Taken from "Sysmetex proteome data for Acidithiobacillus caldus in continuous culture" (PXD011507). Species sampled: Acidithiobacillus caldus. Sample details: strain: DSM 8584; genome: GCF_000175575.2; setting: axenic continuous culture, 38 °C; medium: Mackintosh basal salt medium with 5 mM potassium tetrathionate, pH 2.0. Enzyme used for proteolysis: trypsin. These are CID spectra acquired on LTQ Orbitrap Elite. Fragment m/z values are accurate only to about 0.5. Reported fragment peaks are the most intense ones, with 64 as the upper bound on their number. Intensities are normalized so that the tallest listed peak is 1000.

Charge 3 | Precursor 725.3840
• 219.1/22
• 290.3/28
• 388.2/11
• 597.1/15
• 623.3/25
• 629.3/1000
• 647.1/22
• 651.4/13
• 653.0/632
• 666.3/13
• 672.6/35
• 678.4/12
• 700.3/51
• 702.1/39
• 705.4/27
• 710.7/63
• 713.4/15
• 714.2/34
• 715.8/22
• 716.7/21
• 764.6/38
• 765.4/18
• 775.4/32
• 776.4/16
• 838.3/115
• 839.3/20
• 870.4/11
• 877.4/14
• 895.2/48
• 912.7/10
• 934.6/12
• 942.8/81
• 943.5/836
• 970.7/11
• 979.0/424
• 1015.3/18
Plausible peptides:
  AFAPIFEAASEKHPDVVFAK: secure, 99%
Modifications: none | Chemical formula: C103H152N24O28 | Theoretical neutral mass: 2173.1208 Da | Mass error: +4.3 ppm | Taxon: Acidithiobacillus caldus | Order not fixed by the main ion series: A1-F2, P4-I5, E7-H13, D15-K20
Fragment matches:
219.1 b2
290.3 b3
653.0 y18(3+) or b18(3+)
678.4 y6
764.6 y14(2+)
775.4 y7
838.3 y15(2+)
942.8 y17(2+)
979.0 b18(2+) or y18(2+)